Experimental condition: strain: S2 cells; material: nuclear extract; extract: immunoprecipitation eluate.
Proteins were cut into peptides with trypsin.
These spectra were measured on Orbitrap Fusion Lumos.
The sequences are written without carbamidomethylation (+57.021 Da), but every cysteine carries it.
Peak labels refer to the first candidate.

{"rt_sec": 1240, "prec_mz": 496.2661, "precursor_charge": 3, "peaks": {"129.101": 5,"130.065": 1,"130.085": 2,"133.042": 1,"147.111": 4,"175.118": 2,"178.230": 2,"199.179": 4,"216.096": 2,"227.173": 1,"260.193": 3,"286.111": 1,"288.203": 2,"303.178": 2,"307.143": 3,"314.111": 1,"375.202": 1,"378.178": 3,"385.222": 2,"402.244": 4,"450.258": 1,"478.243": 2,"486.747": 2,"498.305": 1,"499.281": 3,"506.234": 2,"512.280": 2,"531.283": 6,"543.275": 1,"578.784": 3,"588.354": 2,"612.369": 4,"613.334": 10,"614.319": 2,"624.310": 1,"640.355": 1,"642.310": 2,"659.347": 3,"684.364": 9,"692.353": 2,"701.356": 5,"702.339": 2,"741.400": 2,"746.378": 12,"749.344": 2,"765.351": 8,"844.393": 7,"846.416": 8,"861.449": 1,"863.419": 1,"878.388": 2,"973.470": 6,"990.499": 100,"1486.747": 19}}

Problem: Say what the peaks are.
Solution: y(6) (746.38), y(4) (531.28), b(5) (612.37), y(3) (402.24), b(4) (499.28), y(5) (659.35), y(2) (303.18), y(3)-NH3 (385.22), b(6) (741.40), y(5)-NH3 (642.31), y(1) (175.12), b(9)(2+) (543.28)

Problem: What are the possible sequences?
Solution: KQIEIESQEVQR, firm, 99%

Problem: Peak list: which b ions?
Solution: b4, b5, b6 and b9.

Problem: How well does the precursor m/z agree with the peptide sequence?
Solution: Calculated m/z: 496.2669; error: -1.5 ppm.